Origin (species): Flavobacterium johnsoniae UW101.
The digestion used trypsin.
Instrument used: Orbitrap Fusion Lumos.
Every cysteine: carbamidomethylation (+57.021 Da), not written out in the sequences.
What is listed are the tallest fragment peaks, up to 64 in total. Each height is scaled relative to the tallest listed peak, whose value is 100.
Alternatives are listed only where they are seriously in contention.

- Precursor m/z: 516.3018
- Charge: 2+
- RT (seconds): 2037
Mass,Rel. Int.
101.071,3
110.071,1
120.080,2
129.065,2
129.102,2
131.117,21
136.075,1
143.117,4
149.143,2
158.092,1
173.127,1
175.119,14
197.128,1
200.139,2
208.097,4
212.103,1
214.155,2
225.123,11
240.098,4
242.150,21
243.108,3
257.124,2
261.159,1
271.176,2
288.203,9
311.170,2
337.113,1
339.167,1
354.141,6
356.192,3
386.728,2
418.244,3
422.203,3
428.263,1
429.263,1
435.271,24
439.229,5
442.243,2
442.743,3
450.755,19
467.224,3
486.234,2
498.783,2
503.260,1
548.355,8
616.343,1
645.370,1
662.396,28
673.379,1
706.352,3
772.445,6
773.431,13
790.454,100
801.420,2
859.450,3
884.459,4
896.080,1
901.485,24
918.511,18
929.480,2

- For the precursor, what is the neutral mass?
  (m/z − 1.00728) × 2 = 1030.589 Da.

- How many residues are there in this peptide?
  Number of residues: 8.

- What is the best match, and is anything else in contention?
  IQQNIFLR
Confidence: high
Next best: n/a

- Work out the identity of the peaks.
  - y1, 175.119
- y2, 288.203
- y3, 435.271
- y4, 548.355
- y5, 662.396
- y6, 790.454
- y7, 918.511
- b2, 242.150
- y1-NH3, 158.092
- y2-NH3, 271.176
- y3-NH3, 418.244
- y5-NH3, 645.370
- y6-NH3, 773.431
- y7-NH3, 901.485
- b2-NH3, 225.123
- b4-NH3, 467.224
- a2, 214.155
- internal QN, 243.108
- internal QQ, 257.124
- internal IF, 261.159
- internal QNI, 356.192
- internal QNIF, 503.260
- immonium Q, 101.071
- immonium F, 120.080

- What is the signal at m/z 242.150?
  m/z 242.150 represents b2, namely the first 2 residues (IQ), charge 1+.

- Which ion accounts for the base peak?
  mz=790.454; ion=y6; description=the last 6 residues (QNIFLR), charge 1+

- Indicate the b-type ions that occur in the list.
  b2.